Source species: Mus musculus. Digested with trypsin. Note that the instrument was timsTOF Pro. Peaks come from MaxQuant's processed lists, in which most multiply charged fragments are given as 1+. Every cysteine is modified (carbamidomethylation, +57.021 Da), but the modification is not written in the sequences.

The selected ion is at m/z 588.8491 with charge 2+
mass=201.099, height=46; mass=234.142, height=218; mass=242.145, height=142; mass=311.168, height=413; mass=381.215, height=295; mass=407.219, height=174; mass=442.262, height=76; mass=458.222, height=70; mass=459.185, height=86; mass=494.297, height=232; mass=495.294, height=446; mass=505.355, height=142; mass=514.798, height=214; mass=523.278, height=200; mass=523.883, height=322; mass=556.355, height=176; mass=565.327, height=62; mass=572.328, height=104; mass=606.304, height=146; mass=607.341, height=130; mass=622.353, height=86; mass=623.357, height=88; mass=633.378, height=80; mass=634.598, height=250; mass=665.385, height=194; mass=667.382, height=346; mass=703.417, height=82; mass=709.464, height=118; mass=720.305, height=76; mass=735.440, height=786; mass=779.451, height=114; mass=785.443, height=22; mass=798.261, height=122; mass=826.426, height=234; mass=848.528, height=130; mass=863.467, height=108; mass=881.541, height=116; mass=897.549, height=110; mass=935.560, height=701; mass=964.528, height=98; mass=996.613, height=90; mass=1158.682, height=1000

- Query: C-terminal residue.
  Lysine [K].

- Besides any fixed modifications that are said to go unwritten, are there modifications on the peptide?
  No modifications to list.

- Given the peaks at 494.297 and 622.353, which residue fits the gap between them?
  Delta = 128.056; match: glutamine (Q) (residue mass 128.059).

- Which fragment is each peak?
  234.142 y2; 381.215 y3; 494.297 y4; 622.353 y5; 735.440 y6; 848.528 y7; 935.560 y8; 242.145 b2; 442.262 b4; 311.168 b3-H2O; 665.385 b6-H2O; 779.451 b7-NH3

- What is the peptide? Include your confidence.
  {"QLSLLQLFSK": 0.99}

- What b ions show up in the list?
  b2 and b4.

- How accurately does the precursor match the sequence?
  m/z (calc) = 588.8530; error = -6.6 ppm.

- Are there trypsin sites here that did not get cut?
  No missed sites.